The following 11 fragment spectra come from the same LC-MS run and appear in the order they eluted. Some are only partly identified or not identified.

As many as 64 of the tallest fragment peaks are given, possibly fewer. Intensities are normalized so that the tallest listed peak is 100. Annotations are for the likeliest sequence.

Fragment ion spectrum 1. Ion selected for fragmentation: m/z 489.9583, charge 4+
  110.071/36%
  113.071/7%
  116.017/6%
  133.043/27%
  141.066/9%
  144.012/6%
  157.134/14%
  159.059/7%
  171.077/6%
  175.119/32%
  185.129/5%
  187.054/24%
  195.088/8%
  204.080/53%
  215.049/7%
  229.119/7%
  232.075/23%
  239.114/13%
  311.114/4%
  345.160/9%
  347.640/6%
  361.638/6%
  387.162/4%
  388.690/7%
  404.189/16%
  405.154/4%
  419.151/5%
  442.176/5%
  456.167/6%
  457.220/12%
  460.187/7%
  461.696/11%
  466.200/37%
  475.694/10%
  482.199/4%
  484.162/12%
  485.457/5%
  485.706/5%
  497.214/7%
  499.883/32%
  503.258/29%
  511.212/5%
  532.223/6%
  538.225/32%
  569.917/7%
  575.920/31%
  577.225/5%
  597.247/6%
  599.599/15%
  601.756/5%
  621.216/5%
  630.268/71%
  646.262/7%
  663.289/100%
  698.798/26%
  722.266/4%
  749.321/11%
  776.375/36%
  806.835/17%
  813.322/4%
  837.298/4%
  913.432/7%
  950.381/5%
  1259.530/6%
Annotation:
m/z 663.289: y5
m/z 630.268: y10^2+
m/z 204.080: a2
m/z 466.200: y11^3+
m/z 776.375: y6
m/z 110.071: Imm-H
m/z 175.119: y1
m/z 538.225: y13^3+
m/z 499.883: y12^3+
m/z 575.920: y14^3+
m/z 503.258: y4
m/z 133.043: a1
m/z 698.798: y11^2+
m/z 232.075: b2
m/z 806.835: y13^2+
m/z 404.189: y3
m/z 599.599: y15^3+
m/z 157.134: internal-AL-28
m/z 239.114: internal-TH
m/z 484.162: internal-HGC(cam)E
m/z 457.220: y7^2+
m/z 749.321: y12^2+
m/z 345.160: b3
m/z 195.088: internal-HG
m/z 913.432: y7
m/z 460.187: b4
m/z 229.119: internal-LN(deam)
m/z 388.690: y6^2+
m/z 646.262: y5-17
m/z 1259.530: y10
m/z 456.167: internal-THGC(cam)
m/z 442.176: b4-18
m/z 601.756: y9^2+
m/z 485.706: p-17^4+
m/z 185.129: internal-AL
m/z 485.457: p-18^4+
m/z 387.162: y3-17
Proposed sequence: C(cam)ALN(deam)THGC(cam)EHIC(cam)VNDR
Confidence in the match: firm

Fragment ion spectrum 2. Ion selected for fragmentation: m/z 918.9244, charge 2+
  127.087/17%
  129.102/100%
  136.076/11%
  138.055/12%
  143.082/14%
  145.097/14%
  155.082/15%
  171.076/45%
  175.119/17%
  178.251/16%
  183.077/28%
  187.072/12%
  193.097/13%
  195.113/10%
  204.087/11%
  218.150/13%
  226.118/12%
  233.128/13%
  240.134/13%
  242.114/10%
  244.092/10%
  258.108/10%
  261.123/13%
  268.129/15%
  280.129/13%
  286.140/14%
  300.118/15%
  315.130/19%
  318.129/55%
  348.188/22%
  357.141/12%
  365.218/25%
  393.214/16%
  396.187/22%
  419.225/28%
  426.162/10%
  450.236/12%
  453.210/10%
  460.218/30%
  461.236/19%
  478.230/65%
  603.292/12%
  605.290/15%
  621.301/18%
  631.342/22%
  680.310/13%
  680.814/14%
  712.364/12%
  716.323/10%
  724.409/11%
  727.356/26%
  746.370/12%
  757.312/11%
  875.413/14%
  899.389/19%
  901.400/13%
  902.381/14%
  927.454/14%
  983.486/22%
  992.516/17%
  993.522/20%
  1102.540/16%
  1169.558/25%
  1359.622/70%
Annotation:
m/z 129.102: y1-18
m/z 1359.622: y13
m/z 478.230: b4
m/z 460.218: b4-18
m/z 631.342: y6
m/z 315.130: internal-NEA
m/z 461.236: y4
m/z 1102.540: y11
m/z 680.814: y13^2+ M+1
m/z 286.140: internal-DAV
m/z 875.413: y8
m/z 193.097: a2
m/z 218.150: y2
m/z 680.310: y13^2+
m/z 450.236: a4
m/z 746.370: y7
m/z 136.076: Imm-Y
Proposed sequence: GYKEPC(cam)GGLEDAVNEAK
Confidence in the match: good

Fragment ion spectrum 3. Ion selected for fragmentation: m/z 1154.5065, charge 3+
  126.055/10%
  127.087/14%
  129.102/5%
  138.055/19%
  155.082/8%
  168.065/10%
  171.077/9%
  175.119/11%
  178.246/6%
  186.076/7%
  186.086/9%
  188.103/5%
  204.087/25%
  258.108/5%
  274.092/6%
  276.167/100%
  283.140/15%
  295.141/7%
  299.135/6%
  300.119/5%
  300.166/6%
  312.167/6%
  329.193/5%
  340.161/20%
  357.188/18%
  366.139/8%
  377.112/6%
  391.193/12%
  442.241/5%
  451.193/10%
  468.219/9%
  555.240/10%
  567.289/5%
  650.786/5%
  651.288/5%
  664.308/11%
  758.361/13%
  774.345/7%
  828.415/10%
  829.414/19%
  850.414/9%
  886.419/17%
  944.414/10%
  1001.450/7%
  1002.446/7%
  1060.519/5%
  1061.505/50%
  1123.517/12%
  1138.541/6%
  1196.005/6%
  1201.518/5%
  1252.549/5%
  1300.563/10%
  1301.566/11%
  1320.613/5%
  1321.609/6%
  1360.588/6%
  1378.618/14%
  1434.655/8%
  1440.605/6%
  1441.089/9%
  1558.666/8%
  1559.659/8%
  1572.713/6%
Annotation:
m/z 276.167: y2
m/z 340.161: b3-17
m/z 357.188: b3
m/z 175.119: y1
m/z 468.219: b4-17
m/z 186.086: b2
m/z 377.112: internal-C(cam)TD
m/z 299.135: internal-PNS
m/z 567.289: b5-17
m/z 1060.519: y9
m/z 329.193: a3
Proposed sequence: ANK(carb)QVC(cam)TDINEC(cam)ETGQHNC(cam)VPNSVC(cam)INTR
Confidence in the match: speculative
Other candidates: (carb)-ANKQVC(cam)TDINEC(cam)ETGQHNC(cam)VPNSVC(cam)INTR (speculative)
Too few site-determining ions to place the modification firmly.

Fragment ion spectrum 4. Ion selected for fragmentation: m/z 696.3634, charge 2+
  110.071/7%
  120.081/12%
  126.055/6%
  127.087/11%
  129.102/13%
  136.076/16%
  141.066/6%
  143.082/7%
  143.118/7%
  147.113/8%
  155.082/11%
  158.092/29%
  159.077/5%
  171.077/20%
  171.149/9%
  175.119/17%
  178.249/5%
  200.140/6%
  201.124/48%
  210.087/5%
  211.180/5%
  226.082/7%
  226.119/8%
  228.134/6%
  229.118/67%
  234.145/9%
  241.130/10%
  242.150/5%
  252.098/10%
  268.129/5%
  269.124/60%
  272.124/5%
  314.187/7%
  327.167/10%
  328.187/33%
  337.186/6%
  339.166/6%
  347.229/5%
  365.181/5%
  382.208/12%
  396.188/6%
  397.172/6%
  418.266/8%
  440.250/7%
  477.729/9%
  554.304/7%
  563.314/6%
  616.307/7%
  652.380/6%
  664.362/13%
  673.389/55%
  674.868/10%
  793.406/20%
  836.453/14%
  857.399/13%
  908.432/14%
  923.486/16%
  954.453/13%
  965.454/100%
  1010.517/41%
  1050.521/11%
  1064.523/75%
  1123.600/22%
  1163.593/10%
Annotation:
m/z 269.124: b2
m/z 673.389: y7
m/z 1010.517: y10
m/z 1123.600: y11
m/z 136.076: Imm-Y
m/z 923.486: y9
m/z 836.453: y8
m/z 129.102: y1-18
m/z 382.208: b3
m/z 252.098: b2-17
m/z 241.130: a2
m/z 327.167: internal-PSAA
m/z 234.145: y2
m/z 147.113: y1
m/z 418.266: y4
m/z 440.250: internal-PSAAL
m/z 141.066: b1
m/z 365.181: b3-17
m/z 347.229: y3
Proposed sequence: (+26)-NQLSSYPSAALSK
Confidence in the match: fair

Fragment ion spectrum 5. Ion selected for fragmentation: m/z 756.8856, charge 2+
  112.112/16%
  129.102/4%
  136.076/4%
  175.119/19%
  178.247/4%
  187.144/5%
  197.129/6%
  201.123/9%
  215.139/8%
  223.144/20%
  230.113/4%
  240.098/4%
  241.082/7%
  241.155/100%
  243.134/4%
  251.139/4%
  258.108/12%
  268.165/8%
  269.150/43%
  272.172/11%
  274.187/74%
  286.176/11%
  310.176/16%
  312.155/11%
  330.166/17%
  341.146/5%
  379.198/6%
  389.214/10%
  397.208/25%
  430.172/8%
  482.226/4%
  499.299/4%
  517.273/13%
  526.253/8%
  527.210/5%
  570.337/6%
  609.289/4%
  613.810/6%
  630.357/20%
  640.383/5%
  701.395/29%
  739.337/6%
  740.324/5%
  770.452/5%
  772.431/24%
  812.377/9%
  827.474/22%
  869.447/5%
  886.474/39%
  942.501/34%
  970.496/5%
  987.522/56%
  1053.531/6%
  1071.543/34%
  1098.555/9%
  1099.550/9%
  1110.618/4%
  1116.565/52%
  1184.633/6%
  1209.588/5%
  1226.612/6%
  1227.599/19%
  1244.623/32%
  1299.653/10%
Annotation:
m/z 241.155: a2
m/z 274.187: y2
m/z 987.522: y9
m/z 1116.565: y10
m/z 269.150: b2
m/z 886.474: y8
m/z 1244.623: y11
m/z 701.395: y6
m/z 397.208: b3
m/z 772.431: y7
m/z 630.357: y5
m/z 1227.599: y11-17
m/z 175.119: y1
m/z 517.273: y4
m/z 258.108: internal-QE
m/z 389.214: y3
m/z 812.377: b7
m/z 1099.550: y10-18 M+1
m/z 1098.555: y10-18
m/z 526.253: b4
m/z 379.198: b3-18
m/z 1226.612: y11-18
m/z 613.810: y11-18^2+
m/z 970.496: y9-17
m/z 869.447: y8-17
m/z 251.139: b2-18
m/z 230.113: internal-QE-28
m/z 609.289: b5-18
m/z 240.098: internal-QE-18
Proposed sequence: (+26)-ELQETNAALQDVR
Confidence in the match: good

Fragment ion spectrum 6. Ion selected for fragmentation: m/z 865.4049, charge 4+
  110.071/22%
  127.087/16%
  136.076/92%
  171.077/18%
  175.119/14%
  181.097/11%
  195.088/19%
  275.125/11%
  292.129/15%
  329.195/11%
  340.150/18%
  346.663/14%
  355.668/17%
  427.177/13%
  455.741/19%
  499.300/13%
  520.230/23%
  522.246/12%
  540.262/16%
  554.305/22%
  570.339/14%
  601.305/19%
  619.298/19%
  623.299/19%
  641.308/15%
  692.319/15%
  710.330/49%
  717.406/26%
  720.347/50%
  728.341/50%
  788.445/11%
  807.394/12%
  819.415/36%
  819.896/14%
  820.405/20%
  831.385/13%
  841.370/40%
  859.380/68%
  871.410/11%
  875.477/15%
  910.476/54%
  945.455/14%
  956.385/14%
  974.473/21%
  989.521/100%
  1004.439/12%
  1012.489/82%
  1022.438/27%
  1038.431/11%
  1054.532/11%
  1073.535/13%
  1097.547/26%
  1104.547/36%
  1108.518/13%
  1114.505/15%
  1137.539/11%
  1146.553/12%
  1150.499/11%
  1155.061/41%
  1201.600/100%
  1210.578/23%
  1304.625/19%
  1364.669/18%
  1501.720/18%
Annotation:
m/z 989.521: y9
m/z 1201.600: y11
m/z 136.076: Imm-Y
m/z 859.380: b8
m/z 720.347: y6
m/z 728.341: b7
m/z 710.330: b7-18
m/z 1155.061: y20^2+
m/z 841.370: b8-18
m/z 1104.547: y10
m/z 819.415: y7
m/z 1022.438: b9
m/z 1097.547: y19^2+
m/z 520.230: y4
m/z 1210.578: y21-17^2+
m/z 110.071: Imm-H
m/z 820.405: y14^2+ M+1
m/z 601.305: y11^2+
m/z 623.299: b6-18
m/z 195.088: b2
m/z 619.298: y5
m/z 1364.669: y12
m/z 1501.720: y13
m/z 355.668: b7-18^2+
m/z 540.262: b5
m/z 292.129: internal-YQ
m/z 641.308: b6
m/z 175.119: y1
m/z 819.896: y14^2+
m/z 831.385: a8
m/z 427.177: b4
m/z 522.246: b5-18
m/z 1004.439: b9-18
m/z 1146.553: y20-17^2+
m/z 1150.499: b10
m/z 275.125: internal-HH
Proposed sequence: HGMTLTSMYQN(deam)SNIQIHHYPN(deam)GIVTVNC(cam)AR
Confidence in the match: tentative
Other candidates: HGMTLTSMYQNSN(deam)IQIHHYPN(deam)GIVTVNC(cam)AR (speculative); HGMTLTSMYQNSNIQ(deam)IHHYPN(deam)GIVTVNC(cam)AR (speculative)
Too few site-determining ions to place the modification firmly.

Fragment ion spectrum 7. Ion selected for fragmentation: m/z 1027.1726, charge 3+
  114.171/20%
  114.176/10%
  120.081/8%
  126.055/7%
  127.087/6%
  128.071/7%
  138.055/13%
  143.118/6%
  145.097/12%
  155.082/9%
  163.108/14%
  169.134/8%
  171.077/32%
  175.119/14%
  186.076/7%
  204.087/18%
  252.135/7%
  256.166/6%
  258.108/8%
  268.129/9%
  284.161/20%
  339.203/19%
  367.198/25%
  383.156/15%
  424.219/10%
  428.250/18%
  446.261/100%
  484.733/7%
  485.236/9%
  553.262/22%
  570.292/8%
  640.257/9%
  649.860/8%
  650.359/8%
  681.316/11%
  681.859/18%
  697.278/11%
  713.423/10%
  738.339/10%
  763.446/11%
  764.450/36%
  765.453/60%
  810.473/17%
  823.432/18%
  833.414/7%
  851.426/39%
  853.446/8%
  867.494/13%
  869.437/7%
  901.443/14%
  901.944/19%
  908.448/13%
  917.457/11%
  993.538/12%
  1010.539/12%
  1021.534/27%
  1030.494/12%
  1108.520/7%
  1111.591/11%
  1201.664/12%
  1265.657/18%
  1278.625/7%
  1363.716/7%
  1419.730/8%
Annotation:
m/z 851.426: b9
m/z 1021.534: b11
m/z 367.198: internal-P(ox)GPV
m/z 553.262: internal-P(ox)GPVGE
m/z 284.161: b3
m/z 901.944: y19^2+ M+1
m/z 823.432: a9
m/z 681.859: y14^2+
m/z 1265.657: y13
m/z 810.473: y8
m/z 383.156: internal-P(ox)GPD
m/z 901.443: y19^2+
m/z 867.494: y9
m/z 908.448: b10
m/z 1201.664: y13-64
m/z 993.538: a11
m/z 1111.591: y11
m/z 424.219: internal-P(ox)GPVG
m/z 713.423: y7
m/z 268.129: internal-P(ox)GP
m/z 1419.730: y15
m/z 650.359: y14-64^2+ M+1
m/z 649.860: y14-64^2+
m/z 258.108: internal-P(ox)GS
m/z 1278.625: b14
m/z 833.414: b9-18
m/z 252.135: internal-GPP
m/z 143.118: a2
m/z 256.166: a3
Proposed sequence: GIP(ox)GPVGEQGLP(ox)GSP(ox)GPDGPPGPM(ox)GPP(ox)GLP(ox)GLK
Confidence in the match: speculative
Other candidates: GIP(ox)GPVGEQGLP(ox)GSP(ox)GPDGPP(ox)GPMGPP(ox)GLP(ox)GLK (speculative); GIP(ox)GPVGEQGLP(ox)GSP(ox)GPDGPPGP(ox)MGPP(ox)GLP(ox)GLK (speculative)
Too few site-determining ions to place the modification firmly.

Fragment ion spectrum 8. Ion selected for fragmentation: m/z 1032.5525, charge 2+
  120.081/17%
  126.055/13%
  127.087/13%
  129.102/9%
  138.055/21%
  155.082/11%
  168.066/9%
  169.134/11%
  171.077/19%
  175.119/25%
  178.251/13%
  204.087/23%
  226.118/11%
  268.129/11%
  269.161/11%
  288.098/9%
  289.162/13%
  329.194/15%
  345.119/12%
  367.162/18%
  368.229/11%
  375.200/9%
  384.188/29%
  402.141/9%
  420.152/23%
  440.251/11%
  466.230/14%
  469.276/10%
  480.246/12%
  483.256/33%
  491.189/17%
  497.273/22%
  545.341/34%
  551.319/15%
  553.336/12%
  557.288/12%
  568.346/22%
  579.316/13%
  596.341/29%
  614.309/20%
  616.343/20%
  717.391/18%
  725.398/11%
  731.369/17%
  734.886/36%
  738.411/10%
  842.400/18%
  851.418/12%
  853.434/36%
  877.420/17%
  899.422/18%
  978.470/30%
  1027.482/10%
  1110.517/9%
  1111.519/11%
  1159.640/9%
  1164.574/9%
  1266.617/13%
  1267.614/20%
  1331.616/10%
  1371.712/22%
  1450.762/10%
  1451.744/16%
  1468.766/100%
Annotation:
m/z 1468.766: y13
m/z 734.886: y13^2+
m/z 483.256: b4
m/z 596.341: b5
m/z 384.188: internal-PK(carb)D
m/z 497.273: internal-PK(carb)DL
m/z 1371.712: y12
m/z 568.346: a5
m/z 616.343: y5
m/z 731.369: y6
m/z 1451.744: y13-17
m/z 466.230: b4-17
m/z 579.316: b5-17
m/z 368.229: b3
m/z 169.134: a2
m/z 1450.762: y13-18
m/z 129.102: y1-18
m/z 1159.640: y10
m/z 375.200: y3
Proposed sequence: VPK(carb)DLPPDTTLLDLQNNK
Confidence in the match: speculative
Other candidates: (carb)-VPKDLPPDTTLLDLQNNK (speculative)
Too few site-determining ions to place the modification firmly.

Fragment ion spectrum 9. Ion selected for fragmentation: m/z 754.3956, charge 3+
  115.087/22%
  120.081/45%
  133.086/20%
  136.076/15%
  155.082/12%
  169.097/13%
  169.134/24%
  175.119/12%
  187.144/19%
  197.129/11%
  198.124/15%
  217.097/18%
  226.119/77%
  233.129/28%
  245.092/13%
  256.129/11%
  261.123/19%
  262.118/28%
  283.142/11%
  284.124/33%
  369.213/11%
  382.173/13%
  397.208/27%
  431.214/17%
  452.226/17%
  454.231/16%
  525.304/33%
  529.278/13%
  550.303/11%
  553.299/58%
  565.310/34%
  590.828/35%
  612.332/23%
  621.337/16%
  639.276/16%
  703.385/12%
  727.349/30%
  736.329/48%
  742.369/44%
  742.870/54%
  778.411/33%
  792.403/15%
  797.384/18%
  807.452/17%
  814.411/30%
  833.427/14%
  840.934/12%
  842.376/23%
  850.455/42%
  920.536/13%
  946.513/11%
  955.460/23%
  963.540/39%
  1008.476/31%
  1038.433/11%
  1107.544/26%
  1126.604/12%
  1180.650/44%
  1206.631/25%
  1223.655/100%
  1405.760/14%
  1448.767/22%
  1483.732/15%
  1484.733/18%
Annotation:
m/z 1223.655: y9
m/z 120.081: Imm-F
m/z 850.455: y6
m/z 963.540: y7
m/z 565.310: y4
m/z 262.118: b2
m/z 1206.631: y9-17
m/z 612.332: y9^2+
m/z 1448.767: y11
m/z 452.226: y3
m/z 136.076: Imm-Y
m/z 833.427: y6-17
m/z 245.092: b2-17
m/z 1126.604: y8
m/z 175.119: y1
m/z 946.513: y7-17
m/z 283.142: internal-PNA
Proposed sequence: FNPNAIGVPQPYLNK(carb)LNYR
Confidence in the match: good

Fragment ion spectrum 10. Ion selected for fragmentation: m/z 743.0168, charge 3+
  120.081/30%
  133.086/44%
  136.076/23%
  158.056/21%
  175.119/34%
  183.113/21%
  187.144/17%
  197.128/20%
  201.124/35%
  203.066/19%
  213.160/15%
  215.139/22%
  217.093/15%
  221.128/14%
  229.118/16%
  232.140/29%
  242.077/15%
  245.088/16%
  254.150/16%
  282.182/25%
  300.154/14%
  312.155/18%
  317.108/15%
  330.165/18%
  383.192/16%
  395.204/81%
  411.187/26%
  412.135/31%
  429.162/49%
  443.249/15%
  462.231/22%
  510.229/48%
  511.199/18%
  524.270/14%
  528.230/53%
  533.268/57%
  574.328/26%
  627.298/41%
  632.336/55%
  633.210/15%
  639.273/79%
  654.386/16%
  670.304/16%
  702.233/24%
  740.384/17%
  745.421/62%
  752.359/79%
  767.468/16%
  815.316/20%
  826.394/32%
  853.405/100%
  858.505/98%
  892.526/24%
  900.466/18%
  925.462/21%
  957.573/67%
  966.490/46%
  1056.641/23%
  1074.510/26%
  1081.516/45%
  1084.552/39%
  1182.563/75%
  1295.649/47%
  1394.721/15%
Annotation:
m/z 853.405: y7
m/z 395.204: y3
m/z 639.273: y5
m/z 752.359: y6
m/z 1182.563: y10
m/z 510.229: y4
m/z 1295.649: y11
m/z 966.490: y8
m/z 1081.516: y9
m/z 175.119: y1
m/z 232.140: y2
m/z 702.233: b8-18
m/z 136.076: Imm-Y
m/z 925.462: y17-18^2+
m/z 158.056: b2
m/z 815.316: b9-18
m/z 312.155: internal-ITD-18
m/z 330.165: internal-ITD
m/z 245.088: b3
m/z 1394.721: y12
m/z 443.249: internal-ITDL
m/z 633.210: b7
m/z 217.093: a3
Proposed sequence: (carb)-GGSDSDASLVITDLTLEDYGR
Confidence in the match: fair

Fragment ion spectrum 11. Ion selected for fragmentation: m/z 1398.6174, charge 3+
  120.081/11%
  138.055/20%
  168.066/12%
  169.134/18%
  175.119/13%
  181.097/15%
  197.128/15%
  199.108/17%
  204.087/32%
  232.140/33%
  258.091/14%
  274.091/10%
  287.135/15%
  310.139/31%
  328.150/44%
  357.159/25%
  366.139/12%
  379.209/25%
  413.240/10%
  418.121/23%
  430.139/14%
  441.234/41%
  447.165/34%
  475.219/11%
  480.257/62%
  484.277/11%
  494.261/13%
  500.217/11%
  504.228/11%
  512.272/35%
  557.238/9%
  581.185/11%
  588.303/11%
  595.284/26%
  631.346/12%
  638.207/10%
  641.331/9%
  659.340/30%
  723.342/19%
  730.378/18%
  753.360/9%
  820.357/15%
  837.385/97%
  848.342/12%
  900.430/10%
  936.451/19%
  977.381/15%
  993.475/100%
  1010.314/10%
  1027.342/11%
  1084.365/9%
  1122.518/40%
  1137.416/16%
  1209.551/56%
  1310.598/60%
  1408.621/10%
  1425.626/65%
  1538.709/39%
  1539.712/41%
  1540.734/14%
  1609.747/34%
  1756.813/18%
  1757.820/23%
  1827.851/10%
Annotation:
m/z 993.475: y9
m/z 837.385: y7
m/z 1425.626: y13
m/z 480.257: y4
m/z 1310.598: y12
m/z 1209.551: y11
m/z 328.150: internal-PTE
m/z 441.234: internal-PTEL
m/z 1539.712: y14 M+1
m/z 1122.518: y10
m/z 1538.709: y14
m/z 512.272: internal-PTELA
m/z 1609.747: y15
m/z 447.165: b3
m/z 232.140: y2
m/z 310.139: internal-PTE-18
m/z 659.340: internal-PTELAF
m/z 595.284: y5
m/z 357.159: internal-C(cam)PV
m/z 379.209: y3
m/z 1757.820: y16 M+1
m/z 418.121: internal-C(cam)PC(cam)
m/z 723.342: y6
m/z 936.451: y8
m/z 169.134: internal-PV-28
m/z 1756.813: y16
m/z 199.108: internal-PT
m/z 820.357: y7-17
m/z 181.097: internal-PT-18
m/z 197.128: internal-PV
m/z 287.135: b2
m/z 258.091: internal-C(cam)P
m/z 430.139: b3-17
m/z 175.119: y1
m/z 500.217: internal-PLEC(cam)
m/z 475.219: internal-FPTE
m/z 504.228: internal-C(cam)PVF
m/z 120.081: Imm-F
m/z 581.185: internal-PC(cam)C(cam)Y
m/z 1027.342: b7
m/z 1827.851: y17
m/z 638.207: internal-PC(cam)C(cam)YG
m/z 1010.314: b7-17
m/z 1084.365: b8
Proposed sequence: DK(carb)C(cam)PC(cam)C(cam)YGPLEC(cam)PVFPTELAFALDTSEGVNQDTFGR
Confidence in the match: good

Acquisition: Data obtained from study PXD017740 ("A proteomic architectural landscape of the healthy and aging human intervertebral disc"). In terms of species, the sample is from Homo sapiens. The sample: material: intervertebral disc; extract: 4M guanidine hydrochloride extract, tryptic peptides; fraction: high pH reversed-phase fraction 2. The proteins had been digested by trypsin. The peptide ions were fragmented by HCD; the mass spectrometer was Orbitrap Fusion Lumos.